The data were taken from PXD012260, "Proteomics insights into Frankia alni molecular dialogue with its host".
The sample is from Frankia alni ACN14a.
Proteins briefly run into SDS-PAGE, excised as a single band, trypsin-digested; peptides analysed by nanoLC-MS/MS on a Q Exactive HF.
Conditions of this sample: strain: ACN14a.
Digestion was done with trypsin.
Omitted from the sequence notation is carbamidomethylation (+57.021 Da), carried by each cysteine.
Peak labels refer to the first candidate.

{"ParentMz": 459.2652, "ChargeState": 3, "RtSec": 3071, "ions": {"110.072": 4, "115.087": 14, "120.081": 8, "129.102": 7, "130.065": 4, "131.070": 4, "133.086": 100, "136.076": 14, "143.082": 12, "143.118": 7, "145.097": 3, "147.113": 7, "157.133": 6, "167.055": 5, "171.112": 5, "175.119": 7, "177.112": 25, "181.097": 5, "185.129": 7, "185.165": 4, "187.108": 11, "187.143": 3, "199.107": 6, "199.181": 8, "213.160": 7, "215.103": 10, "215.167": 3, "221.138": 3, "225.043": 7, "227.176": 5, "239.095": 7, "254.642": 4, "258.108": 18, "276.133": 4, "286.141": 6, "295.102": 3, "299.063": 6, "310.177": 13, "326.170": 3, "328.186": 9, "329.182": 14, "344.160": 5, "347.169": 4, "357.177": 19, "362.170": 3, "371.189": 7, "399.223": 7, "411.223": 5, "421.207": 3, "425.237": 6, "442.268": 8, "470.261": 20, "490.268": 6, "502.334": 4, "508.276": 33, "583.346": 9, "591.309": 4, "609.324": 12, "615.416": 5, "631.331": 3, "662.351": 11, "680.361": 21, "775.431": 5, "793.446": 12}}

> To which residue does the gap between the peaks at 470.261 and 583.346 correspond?
Gap: 113.085 | Match: leucine or isoleucine (L/I) | Residue mass: 113.084

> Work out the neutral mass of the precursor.
From (m/z − 1.00728) × 3 we get 1374.774 Da.

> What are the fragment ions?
{"a(2)": 115.087, "y(1)-H2O": 129.102, "imm Y": 136.076, "b(2)": 143.082, "y(1)": 147.113, "y(4)^2": 254.642, "b(3)": 258.108, "int. ADV": 286.141, "y(2)": 310.177, "int. DVL": 328.186, "a(4)": 329.182, "int. PTY-H2O": 344.160, "b(4)": 357.177, "int. PTY": 362.170, "int. ADVL": 399.223, "y(3)": 411.223, "a(5)": 442.268, "b(5)": 470.261, "y(4)-H2O": 490.268, "y(4)": 508.276, "b(6)": 583.346, "y(5)-H2O": 591.309, "y(5)": 609.324, "y(6)-H2O": 662.351, "y(6)": 680.361, "y(7)-H2O": 775.431, "y(7)": 793.446}

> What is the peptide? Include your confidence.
{"AADVLIIATPTYK": "almost certain"}

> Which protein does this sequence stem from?
FMN reductase (Sulfate starvation-induced protein 4) (SSI4) (FRAAL0777, Q0RSL3), residues 47 to 59.

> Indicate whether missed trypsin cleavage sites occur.
No.